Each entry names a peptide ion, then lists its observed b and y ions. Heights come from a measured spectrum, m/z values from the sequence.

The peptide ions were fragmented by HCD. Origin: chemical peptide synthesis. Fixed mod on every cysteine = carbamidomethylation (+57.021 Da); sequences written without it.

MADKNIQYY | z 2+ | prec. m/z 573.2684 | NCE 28
182.081 = 46 <y1+>
203.085 = 14 <b2+>
318.112 = 4 <b3+>
337.171 = 2 <b6++>
345.145 = 100 <y2+>
401.200 = 18 <b7++>
446.207 = 6 <b4+>
473.203 = 4 <y3+>
482.731 = 6 <b8++>
560.250 = 11 <b5+>
673.334 = 25 <b6+>
700.330 = 1 <y5+>
801.392 = 64 <b7+>
828.425 = 3 <y6+>
943.452 = 18 <y7+>
964.456 = 14 <b8+>
1014.489 = 16 <y8+>

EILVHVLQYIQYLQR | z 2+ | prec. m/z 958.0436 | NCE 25
175.119 = 7 <y1+>
243.134 = 7 <b2+>
356.218 = 32 <b3+>
416.262 = 7 <y3+>
455.286 = 9 <b4+>
579.325 = 19 <y4+>
592.345 = 34 <b5+>
691.414 = 54 <b6+>
707.383 = 24 <y5+>
730.904 = 87 <y11++>
780.438 = 32 <y12++>
804.498 = 10 <b7+>
820.468 = 16 <y6+>
836.980 = 11 <y13++>
983.531 = 31 <y7+>
1111.589 = 37 <y8+>
1224.674 = 100 <y9+>
1323.742 = 51 <y10+>
1336.762 = 8 <b11+>
1460.801 = 56 <y11+>

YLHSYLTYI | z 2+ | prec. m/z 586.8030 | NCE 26
132.102 = 65 <y1+>
295.165 = 89 <y2+>
396.213 = 6 <y3+>
414.214 = 9 <b3+>
501.246 = 11 <b4+>
521.256 = 11 <b8++>
664.309 = 15 <b5+>
777.393 = 39 <b6+>
878.441 = 100 <b7+>
1041.504 = 38 <b8+>

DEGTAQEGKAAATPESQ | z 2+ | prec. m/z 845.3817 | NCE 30
147.076 = 3 <y1+>
234.108 = 18 <y2+>
245.077 = 14 <b2+>
302.098 = 9 <b3+>
363.151 = 3 <y3+>
403.146 = 13 <b4+>
460.204 = 100 <y4+>
474.183 = 6 <b5+>
529.741 = 3 <b11++>
561.251 = 18 <y5+>
565.260 = 2 <b12++>
602.242 = 6 <b6+>
615.784 = 3 <b13++>
632.289 = 1 <y6+>
664.310 = 1 <b14++>
728.831 = 1 <b15++>
731.284 = 15 <b7+>
788.306 = 5 <b8+>
902.458 = 2 <y9+>
916.401 = 3 <b9+>
959.479 = 11 <y10+>
987.438 = 11 <b10+>
1058.475 = 12 <b11+>
1088.522 = 8 <y11+>
1129.512 = 14 <b12+>
1216.580 = 6 <y12+>
1230.560 = 42 <b13+>
1287.618 = 4 <y13+>
1456.655 = 3 <b15+>